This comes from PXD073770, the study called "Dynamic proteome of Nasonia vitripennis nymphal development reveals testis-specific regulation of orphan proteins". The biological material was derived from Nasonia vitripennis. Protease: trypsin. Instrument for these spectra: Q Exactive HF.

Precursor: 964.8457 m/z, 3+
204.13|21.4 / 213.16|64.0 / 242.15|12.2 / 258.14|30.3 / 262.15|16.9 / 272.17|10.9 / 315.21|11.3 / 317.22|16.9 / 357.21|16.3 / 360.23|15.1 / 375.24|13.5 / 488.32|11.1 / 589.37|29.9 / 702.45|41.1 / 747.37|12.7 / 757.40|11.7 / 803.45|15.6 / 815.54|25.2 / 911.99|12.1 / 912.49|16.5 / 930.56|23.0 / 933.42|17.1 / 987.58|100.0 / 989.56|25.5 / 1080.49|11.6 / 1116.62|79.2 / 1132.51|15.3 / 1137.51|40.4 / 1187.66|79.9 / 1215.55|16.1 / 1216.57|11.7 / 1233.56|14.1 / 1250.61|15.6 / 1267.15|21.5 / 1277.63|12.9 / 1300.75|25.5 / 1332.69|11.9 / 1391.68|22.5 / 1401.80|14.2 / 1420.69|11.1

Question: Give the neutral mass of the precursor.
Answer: Using (m/z − 1.00728) × 3, the mass is 2891.515 Da.

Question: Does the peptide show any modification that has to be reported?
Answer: No, there is none to report.

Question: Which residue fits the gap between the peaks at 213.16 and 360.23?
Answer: The gap amounts to 147.07; the matching residue is phenylalanine (F) at residue mass 147.07.

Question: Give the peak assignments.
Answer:
262.15 y2
375.24 y3
488.32 y4
589.37 y5
702.45 y6
815.54 y7
930.56 y8
987.58 y9
1116.62 y10
1187.66 y11
1300.75 y12
1401.80 y13
1267.15 y23++
213.16 b2
360.23 b3
258.14 internal KE

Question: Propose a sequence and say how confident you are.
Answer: VLFPYDAAKEDELTLAEGDIITLLSR
Confidence in the match: confident

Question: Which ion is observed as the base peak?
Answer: The signal at m/z 987.58 corresponds to y9, namely the last 9 residues (GDIITLLSR), charge 1+.

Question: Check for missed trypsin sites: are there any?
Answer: Number missed: 1, directly after K9.

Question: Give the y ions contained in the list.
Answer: y2, y3, y4, y5, y6, y7, y8, y9, y10, y11, y12, y13 and y23.